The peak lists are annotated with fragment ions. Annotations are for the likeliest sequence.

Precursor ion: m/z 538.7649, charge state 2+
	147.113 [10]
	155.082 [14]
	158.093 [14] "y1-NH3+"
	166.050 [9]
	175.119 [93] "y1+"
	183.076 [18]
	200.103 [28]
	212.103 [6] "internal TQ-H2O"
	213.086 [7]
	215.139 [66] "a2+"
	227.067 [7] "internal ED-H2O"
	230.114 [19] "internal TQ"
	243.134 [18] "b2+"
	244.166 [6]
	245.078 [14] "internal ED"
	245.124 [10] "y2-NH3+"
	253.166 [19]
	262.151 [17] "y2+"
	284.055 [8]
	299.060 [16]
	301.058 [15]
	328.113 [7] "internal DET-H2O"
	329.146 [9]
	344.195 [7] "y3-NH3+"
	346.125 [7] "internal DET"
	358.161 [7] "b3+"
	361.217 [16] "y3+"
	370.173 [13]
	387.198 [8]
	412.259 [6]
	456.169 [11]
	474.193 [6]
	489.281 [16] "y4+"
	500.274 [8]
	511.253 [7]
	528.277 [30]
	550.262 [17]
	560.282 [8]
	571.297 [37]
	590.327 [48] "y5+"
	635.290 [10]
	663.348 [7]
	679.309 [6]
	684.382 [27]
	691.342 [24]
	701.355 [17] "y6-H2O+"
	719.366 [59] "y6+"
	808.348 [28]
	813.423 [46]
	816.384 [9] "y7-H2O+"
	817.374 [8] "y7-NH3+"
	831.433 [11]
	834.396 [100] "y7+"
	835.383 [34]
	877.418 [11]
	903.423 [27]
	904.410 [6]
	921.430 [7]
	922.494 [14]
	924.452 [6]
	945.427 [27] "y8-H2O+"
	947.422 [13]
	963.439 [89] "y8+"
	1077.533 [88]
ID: IEDETQVSR
Match probability: 99%
Modified residues: none
Molecular formula: C43H73N13O19
Precursor mass error: +0.6 ppm
Matched intensity: 50%
Protein: Mediator of RNA polymerase II transcription subunit 22 (MED22, Q15528)
Organism: Homo sapiens
Observed mass: 1075.515 Da
Residues whose order the peaks leave open: none

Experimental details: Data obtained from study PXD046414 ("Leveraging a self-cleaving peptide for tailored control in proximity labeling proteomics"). The sample was taken from Homo sapiens. The sample: material: cells; extract: streptavidin pull-down of biotinylated proteins. Digestion protease: trypsin. The mass spectrometer used for acquisition was Q Exactive HF. The software merged each recognised isotope cluster into one peak at charge 1.